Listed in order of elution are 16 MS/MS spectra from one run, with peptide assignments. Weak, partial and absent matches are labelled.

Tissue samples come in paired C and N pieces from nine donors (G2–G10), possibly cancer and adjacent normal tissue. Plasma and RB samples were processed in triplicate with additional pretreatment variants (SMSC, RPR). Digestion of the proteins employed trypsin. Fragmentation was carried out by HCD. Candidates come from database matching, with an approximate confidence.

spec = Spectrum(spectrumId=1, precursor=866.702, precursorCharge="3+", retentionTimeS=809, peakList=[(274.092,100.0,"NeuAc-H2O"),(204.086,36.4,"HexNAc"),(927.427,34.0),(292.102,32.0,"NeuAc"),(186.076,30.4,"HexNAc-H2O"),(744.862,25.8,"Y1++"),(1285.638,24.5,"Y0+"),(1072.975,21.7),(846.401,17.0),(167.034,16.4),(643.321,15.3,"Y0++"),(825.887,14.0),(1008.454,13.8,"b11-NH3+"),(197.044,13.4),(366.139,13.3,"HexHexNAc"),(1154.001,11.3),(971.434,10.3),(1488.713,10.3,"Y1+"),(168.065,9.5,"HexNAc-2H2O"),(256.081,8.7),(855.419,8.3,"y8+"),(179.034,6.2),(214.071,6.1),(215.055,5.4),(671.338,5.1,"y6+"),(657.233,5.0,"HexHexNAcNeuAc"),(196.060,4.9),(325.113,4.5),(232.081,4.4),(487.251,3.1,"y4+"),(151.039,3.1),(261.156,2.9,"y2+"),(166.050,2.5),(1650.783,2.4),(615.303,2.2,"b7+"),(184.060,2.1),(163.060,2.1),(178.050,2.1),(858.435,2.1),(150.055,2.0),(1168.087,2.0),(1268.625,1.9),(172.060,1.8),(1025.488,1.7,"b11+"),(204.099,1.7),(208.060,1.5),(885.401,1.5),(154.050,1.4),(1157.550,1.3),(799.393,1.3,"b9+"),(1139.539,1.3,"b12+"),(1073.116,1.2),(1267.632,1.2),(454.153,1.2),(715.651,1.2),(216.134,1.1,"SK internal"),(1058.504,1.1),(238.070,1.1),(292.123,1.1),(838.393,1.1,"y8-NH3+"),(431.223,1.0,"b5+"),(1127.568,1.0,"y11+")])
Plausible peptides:
1. ASGSKPSPSPENK, carrying O-linked sugar of composition HexNAc2Hex2NeuAc2 (+1312.455 Da) at an undetermined site | 90%

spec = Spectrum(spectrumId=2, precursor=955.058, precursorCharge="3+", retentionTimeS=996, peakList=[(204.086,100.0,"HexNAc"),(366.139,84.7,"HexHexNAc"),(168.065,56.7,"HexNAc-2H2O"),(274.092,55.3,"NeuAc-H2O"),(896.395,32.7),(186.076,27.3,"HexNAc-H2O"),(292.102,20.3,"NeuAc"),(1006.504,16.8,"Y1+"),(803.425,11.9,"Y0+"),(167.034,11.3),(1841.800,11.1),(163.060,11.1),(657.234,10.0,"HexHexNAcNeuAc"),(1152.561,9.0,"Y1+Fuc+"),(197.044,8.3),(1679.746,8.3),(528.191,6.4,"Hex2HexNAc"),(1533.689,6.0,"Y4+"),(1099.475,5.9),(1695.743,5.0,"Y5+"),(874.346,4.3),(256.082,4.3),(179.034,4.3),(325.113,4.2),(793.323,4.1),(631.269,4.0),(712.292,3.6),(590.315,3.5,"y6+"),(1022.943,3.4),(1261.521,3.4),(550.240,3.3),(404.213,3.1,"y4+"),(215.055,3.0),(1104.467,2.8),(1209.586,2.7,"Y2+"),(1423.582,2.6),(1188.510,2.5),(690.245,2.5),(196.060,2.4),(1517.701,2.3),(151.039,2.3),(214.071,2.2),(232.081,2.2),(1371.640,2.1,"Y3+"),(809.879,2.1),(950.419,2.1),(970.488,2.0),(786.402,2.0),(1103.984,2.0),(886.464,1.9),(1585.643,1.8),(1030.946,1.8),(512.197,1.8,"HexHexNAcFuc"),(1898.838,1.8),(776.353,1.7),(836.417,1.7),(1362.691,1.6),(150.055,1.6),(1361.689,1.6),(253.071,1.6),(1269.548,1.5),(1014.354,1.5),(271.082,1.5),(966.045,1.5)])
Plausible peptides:
1. N(+2059.73)VSVAEGK | 90%
Modified residues: an N-glycan of composition HexNAc4Hex5Fuc1NeuAc1 on N1 | Cleavages seen: 2 of 7

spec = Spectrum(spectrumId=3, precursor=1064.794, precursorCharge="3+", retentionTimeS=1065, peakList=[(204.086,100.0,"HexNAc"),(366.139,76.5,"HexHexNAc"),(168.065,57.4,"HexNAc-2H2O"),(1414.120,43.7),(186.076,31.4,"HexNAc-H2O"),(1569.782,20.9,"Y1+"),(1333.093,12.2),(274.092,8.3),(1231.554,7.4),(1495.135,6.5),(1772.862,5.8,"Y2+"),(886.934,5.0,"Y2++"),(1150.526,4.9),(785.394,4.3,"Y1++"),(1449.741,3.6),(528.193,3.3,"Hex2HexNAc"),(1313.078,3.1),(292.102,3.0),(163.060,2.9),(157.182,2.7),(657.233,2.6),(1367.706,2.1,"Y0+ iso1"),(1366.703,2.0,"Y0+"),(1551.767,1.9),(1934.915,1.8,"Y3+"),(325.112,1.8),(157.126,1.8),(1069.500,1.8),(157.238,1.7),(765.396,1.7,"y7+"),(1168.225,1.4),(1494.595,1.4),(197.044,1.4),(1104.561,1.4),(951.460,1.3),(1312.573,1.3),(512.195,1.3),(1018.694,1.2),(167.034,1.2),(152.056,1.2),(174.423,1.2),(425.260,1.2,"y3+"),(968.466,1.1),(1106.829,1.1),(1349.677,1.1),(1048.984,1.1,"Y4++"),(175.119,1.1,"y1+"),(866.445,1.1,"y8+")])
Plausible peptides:
1. VVNSTTGPGEHLR, glycosylated (about 1826 Da of glycan, composition uncertain) | 90%

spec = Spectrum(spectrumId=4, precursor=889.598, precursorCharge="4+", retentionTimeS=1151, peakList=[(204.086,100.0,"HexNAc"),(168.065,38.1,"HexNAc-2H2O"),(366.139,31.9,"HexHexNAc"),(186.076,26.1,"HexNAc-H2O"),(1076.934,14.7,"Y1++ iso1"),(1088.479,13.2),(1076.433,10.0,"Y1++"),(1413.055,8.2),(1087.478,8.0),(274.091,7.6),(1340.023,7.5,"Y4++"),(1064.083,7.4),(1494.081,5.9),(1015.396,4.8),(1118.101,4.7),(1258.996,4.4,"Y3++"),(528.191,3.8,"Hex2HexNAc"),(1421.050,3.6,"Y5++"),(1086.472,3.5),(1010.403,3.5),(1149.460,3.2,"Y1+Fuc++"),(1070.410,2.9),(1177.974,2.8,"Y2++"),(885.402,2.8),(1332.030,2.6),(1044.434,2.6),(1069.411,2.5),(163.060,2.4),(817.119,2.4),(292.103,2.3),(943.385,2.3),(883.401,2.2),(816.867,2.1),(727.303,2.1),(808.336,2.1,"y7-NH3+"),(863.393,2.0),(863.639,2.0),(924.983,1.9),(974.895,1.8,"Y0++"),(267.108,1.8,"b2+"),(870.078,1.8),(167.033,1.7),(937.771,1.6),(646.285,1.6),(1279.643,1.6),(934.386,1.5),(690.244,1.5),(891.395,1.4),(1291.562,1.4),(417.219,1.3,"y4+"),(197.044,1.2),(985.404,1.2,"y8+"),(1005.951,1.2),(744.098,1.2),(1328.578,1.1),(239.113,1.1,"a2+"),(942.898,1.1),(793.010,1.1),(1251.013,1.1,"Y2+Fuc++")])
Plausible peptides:
1. HEEGHM(+15.99)LNC(+57.02)TC(+57.02)FGQGR carrying about 1607 Da of N-glycan of unsettled composition | 90%

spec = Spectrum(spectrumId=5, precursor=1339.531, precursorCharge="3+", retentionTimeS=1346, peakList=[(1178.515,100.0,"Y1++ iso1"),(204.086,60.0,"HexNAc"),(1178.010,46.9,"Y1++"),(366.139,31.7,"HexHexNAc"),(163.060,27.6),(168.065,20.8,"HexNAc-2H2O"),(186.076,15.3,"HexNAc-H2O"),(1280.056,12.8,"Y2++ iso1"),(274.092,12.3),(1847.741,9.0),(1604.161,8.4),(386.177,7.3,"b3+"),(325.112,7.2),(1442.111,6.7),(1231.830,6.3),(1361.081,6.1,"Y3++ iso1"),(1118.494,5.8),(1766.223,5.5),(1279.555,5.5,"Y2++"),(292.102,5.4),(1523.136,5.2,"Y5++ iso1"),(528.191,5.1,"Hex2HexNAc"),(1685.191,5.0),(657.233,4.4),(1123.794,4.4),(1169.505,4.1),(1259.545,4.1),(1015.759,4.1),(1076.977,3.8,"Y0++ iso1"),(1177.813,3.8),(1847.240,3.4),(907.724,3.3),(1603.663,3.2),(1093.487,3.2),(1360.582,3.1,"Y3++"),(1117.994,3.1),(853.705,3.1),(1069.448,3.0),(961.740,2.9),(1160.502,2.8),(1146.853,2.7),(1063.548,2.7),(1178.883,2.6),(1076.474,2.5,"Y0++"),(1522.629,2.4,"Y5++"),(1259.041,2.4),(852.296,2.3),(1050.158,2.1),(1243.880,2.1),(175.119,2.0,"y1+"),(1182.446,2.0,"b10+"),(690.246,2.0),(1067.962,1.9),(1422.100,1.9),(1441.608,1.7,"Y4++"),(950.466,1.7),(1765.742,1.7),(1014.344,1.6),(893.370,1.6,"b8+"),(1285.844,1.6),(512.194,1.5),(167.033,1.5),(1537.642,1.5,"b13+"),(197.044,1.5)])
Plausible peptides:
1. RNDAGSYEC(+57.02)EIQNPASANR with an N-glycan of about 1865 Da, composition not settled | 90%

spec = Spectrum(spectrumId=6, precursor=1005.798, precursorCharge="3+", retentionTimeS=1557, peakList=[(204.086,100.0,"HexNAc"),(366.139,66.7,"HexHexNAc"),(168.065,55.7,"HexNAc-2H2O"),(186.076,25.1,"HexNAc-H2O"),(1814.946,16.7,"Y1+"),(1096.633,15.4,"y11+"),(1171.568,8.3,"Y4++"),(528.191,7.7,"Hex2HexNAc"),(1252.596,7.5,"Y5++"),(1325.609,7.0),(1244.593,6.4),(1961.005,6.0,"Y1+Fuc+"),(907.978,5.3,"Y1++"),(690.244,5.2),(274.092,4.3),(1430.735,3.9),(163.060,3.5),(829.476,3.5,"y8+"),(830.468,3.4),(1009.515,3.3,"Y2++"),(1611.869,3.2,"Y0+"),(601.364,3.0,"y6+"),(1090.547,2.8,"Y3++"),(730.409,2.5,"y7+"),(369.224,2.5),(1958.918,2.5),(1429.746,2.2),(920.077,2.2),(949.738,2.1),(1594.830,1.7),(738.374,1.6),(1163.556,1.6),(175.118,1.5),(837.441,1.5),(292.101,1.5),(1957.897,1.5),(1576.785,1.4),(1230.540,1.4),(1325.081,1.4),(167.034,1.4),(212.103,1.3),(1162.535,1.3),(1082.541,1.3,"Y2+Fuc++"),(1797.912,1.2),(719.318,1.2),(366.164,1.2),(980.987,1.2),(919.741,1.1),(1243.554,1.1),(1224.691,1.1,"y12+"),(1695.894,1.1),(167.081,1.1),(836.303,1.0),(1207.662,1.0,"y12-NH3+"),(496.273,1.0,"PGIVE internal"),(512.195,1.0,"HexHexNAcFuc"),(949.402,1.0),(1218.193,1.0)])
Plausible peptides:
1. ANTTQPGIVEGGQVLK plus an N-glycan near 1404 Da; its composition is open | 90%

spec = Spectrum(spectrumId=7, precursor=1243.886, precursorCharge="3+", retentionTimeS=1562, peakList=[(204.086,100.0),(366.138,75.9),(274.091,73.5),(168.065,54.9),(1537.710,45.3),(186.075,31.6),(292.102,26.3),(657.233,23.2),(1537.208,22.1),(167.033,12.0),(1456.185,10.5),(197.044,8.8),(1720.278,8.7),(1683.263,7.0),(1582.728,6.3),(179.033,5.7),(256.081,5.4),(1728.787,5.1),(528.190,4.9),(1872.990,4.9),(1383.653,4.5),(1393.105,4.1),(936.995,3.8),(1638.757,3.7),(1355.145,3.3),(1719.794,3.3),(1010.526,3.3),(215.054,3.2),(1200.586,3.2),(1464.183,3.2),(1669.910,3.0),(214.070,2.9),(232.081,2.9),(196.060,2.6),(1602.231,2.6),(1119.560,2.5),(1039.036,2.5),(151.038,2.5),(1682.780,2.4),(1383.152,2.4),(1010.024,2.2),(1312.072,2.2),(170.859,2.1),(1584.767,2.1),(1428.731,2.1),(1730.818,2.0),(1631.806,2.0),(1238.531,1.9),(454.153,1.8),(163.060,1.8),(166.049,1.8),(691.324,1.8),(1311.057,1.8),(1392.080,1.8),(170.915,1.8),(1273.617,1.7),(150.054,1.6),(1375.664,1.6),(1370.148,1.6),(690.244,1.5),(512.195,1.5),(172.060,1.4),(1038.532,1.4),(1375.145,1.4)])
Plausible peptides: no confident match

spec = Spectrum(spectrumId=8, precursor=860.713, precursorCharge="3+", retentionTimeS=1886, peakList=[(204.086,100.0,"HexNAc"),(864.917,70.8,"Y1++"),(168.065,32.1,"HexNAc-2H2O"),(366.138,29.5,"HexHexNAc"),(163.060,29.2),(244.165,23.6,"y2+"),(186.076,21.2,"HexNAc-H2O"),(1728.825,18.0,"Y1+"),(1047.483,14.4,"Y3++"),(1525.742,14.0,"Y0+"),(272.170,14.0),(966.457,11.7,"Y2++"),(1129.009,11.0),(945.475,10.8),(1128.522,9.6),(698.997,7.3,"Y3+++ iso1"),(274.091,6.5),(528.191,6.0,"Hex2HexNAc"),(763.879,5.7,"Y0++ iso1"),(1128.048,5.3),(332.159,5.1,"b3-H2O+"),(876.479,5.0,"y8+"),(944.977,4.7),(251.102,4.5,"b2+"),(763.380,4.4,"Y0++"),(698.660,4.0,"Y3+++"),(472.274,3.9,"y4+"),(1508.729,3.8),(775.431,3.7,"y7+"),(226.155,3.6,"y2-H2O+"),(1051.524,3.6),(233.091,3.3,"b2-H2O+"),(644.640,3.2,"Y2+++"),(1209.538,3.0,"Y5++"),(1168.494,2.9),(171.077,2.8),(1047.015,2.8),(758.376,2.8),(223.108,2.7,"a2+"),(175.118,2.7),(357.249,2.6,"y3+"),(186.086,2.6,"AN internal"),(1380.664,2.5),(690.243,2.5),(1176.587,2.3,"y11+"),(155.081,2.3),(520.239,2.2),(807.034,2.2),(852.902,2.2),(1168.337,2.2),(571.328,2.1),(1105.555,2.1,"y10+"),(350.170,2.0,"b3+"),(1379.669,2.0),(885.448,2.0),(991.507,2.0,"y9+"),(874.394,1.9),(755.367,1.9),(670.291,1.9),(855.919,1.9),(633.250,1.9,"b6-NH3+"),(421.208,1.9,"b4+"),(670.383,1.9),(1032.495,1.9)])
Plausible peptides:
1. YSVANDTGFVDIPK with an N-glycan of about 1054 Da, composition not settled | 90%

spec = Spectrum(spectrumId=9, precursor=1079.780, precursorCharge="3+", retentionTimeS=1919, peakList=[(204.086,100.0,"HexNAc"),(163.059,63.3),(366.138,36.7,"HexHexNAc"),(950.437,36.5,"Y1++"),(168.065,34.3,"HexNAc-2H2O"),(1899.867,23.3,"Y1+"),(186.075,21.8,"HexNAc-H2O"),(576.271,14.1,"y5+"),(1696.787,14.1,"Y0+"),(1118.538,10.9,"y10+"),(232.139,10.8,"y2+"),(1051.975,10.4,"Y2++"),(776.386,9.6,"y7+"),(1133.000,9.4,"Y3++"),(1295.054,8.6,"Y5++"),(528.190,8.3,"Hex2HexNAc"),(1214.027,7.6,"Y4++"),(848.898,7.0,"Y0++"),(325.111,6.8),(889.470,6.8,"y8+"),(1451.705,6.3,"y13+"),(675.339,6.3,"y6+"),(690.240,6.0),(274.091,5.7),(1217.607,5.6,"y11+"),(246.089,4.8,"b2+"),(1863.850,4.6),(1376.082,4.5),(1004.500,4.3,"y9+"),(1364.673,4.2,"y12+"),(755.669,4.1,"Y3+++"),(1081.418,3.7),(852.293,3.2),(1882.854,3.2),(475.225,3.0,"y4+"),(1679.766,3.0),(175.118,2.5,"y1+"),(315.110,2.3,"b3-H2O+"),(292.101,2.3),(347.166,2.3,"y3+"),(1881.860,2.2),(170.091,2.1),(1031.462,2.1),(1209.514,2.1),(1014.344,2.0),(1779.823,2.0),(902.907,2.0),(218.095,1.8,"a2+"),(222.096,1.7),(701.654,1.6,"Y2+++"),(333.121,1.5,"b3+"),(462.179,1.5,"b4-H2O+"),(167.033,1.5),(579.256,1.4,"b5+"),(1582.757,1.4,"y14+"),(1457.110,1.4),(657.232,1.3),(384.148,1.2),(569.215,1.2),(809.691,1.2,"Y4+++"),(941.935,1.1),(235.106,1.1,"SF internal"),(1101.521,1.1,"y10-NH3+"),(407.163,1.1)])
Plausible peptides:
1. NMSFVNDLTVTQDGR plus an N-glycan near 1541 Da; its composition is open | 90%

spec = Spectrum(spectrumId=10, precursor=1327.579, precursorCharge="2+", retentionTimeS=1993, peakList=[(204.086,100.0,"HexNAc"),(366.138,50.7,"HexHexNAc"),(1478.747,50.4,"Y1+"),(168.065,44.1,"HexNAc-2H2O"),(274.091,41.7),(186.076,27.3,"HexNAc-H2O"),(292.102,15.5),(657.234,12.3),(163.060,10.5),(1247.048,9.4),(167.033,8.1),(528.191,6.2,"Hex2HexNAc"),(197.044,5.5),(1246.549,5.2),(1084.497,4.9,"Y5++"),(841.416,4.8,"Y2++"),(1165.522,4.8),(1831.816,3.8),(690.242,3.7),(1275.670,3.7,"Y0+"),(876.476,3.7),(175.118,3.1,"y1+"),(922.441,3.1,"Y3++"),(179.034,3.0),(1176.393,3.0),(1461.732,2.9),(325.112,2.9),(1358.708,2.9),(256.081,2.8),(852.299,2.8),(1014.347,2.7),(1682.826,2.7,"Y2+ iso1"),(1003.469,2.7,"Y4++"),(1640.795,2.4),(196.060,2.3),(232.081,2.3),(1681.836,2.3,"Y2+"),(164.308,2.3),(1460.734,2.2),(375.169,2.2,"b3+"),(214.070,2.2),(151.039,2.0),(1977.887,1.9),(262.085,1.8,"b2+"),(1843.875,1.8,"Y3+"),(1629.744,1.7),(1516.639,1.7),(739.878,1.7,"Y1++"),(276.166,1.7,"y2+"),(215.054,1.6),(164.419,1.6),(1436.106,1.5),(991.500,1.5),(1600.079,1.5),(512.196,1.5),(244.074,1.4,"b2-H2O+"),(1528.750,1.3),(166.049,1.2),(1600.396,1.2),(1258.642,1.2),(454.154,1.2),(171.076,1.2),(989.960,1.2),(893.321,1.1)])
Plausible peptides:
1. C(+57.02)TLIDALNVTR plus an N-glycan near 1378 Da; its composition is open | 90%

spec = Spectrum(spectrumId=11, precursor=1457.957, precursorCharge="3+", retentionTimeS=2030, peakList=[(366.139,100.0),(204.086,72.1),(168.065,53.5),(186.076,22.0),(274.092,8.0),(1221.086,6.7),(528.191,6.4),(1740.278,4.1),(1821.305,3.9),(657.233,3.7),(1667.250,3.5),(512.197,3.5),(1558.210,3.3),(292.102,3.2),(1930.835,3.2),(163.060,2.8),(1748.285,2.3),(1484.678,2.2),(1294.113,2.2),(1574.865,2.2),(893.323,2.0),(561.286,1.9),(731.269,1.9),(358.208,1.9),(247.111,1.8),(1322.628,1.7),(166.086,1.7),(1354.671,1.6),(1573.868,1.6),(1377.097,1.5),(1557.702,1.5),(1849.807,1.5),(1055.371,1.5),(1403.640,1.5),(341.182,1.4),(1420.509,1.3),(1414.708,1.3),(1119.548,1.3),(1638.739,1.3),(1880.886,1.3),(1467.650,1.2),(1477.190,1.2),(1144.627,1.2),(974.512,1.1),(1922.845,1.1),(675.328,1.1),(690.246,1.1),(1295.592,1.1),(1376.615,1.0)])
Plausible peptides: no reliable match

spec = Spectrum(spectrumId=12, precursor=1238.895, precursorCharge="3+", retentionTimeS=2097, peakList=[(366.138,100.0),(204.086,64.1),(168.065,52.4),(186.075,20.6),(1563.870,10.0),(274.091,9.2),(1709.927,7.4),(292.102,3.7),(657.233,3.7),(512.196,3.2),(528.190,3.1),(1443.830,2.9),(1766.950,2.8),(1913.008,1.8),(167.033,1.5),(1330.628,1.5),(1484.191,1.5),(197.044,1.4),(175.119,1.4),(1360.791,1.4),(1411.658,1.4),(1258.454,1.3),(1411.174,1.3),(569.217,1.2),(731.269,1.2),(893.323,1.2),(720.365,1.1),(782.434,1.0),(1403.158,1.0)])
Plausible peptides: no confident match

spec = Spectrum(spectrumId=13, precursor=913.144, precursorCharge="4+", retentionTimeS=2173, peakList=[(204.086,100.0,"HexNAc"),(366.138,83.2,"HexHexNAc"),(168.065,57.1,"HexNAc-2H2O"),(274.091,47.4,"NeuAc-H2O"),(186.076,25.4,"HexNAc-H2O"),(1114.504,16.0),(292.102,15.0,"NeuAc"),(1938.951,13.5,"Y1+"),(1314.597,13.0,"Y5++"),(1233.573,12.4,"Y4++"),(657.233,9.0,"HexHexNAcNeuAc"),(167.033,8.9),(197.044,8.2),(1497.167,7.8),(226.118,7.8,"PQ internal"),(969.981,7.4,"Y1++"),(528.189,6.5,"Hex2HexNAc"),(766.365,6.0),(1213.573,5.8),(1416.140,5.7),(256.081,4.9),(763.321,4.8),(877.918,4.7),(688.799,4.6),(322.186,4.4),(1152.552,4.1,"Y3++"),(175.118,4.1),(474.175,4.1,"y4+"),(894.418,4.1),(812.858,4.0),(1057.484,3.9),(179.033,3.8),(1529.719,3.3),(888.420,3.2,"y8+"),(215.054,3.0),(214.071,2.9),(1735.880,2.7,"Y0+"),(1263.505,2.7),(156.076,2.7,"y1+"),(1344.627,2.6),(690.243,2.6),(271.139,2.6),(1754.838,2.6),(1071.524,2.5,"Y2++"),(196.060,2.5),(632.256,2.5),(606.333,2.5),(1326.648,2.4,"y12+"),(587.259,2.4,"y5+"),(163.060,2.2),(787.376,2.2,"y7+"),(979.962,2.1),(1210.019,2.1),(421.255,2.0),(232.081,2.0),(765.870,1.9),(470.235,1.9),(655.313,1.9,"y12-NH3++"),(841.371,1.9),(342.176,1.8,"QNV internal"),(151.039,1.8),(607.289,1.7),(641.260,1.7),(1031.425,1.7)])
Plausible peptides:
1. ALPQPQN(+1913.68)VTSLLGC(+57.02)TH | 90%
Modified residues: an N-glycan of composition HexNAc4Hex5NeuAc1 on N7 and carbamidomethylation on C14 | Cleavages seen: 6 of 15

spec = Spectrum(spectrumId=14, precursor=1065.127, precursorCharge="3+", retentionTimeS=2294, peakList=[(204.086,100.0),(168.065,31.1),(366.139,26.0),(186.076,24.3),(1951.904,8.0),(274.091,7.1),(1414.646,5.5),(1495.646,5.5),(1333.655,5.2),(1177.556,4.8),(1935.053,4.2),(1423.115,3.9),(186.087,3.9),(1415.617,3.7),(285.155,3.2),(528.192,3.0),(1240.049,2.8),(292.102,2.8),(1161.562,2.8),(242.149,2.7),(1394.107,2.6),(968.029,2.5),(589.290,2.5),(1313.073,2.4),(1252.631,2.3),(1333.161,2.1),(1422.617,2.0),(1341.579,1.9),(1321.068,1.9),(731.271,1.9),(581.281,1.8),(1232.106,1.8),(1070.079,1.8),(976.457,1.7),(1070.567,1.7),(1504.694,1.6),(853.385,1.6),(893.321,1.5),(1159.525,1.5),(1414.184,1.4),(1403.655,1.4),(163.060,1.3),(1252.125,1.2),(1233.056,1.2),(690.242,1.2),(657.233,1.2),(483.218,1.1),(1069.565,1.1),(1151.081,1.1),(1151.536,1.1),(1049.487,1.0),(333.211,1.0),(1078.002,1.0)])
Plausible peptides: none found

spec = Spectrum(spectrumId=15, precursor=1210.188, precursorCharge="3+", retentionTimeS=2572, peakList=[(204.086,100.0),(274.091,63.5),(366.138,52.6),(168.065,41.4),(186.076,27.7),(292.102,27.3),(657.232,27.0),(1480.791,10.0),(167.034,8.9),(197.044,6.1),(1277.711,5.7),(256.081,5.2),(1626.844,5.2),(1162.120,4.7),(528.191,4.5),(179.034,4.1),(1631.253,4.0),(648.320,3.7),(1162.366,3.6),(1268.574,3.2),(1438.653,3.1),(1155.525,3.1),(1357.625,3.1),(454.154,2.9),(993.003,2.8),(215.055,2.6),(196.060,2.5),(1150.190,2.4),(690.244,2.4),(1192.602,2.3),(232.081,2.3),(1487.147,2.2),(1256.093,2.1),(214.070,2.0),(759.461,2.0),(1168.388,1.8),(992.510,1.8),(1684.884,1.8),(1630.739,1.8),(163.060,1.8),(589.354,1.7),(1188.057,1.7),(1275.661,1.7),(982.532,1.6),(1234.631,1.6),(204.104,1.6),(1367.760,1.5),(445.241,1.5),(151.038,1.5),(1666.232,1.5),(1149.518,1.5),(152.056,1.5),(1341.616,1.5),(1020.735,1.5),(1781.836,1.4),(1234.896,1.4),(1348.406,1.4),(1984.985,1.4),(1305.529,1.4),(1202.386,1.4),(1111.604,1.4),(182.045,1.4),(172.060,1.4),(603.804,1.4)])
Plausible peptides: not identified

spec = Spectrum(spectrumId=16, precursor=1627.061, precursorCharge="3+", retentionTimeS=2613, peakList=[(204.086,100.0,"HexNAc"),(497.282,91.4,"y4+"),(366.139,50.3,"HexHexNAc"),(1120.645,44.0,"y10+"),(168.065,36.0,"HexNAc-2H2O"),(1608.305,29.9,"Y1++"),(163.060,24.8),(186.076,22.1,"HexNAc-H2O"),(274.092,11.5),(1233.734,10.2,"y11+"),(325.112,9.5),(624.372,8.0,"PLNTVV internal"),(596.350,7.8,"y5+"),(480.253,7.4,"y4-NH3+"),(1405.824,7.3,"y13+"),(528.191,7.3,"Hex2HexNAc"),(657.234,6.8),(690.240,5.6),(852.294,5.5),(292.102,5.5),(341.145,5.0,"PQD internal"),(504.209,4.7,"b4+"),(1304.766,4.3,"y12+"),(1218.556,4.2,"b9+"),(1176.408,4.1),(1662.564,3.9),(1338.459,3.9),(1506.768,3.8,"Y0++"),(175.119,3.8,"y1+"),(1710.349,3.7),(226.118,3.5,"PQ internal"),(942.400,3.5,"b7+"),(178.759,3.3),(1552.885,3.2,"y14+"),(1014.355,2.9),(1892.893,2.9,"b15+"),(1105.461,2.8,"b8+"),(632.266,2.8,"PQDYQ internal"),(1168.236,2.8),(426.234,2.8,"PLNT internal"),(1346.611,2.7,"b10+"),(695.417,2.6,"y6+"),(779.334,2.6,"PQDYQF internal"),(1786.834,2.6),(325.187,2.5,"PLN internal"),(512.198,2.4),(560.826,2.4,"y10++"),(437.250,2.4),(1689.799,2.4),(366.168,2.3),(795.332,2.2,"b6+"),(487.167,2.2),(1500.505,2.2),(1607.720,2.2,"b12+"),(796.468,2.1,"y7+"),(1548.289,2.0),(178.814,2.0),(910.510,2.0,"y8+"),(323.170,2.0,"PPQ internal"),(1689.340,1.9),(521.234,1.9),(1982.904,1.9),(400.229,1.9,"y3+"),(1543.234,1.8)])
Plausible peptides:
1. YPQDYQFYIQNFTALPLNTVVPPQR plus an N-glycan near 1867 Da; its composition is open | 90%